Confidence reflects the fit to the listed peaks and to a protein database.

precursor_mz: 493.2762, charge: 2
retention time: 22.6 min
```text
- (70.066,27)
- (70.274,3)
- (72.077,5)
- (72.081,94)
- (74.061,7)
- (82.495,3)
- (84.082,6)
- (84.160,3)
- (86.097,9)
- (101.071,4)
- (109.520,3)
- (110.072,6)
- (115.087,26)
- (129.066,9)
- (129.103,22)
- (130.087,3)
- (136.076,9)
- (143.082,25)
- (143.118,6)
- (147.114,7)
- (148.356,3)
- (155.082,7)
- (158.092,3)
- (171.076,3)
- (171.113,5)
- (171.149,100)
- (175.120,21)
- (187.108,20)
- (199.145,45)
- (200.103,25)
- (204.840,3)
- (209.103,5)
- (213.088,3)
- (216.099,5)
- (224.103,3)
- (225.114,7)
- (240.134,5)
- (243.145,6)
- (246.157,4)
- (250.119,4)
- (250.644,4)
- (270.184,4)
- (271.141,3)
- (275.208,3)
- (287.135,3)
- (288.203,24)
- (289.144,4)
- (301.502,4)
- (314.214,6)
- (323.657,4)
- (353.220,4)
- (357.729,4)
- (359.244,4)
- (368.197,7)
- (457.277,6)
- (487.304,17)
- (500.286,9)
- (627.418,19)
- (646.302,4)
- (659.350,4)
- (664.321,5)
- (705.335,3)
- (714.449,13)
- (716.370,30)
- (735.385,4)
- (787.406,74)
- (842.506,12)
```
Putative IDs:
1) VVAGGDQLAR (prob. 99%)
Formula: C41H72N14O14
Explained intensity: 52%
Protein match: Probable cell division protein WhiA (whiA, A0ABY6I3F5)
Location: 90-99
Taxon: Streptomyces peucetius
Precursor neutral mass: 984.538 Da
Identified fragments: 175.120 y1; 246.157 y2; 359.244 y3; 487.304 y4; 659.350 y6; 716.370 y7; 787.406 y8; 199.145 b2; 270.184 b3; 158.092 y1-NH3; 171.149 a2; 129.066 int AG; 143.118 int VA-CO; 171.113 int VA; 72.081 imm V; 86.097 imm L/I; 101.071 imm Q

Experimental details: Organism: Streptomyces peucetius subsp. caesius. Proteins were digested with trypsin. Measured on Q Exactive HF (HCD).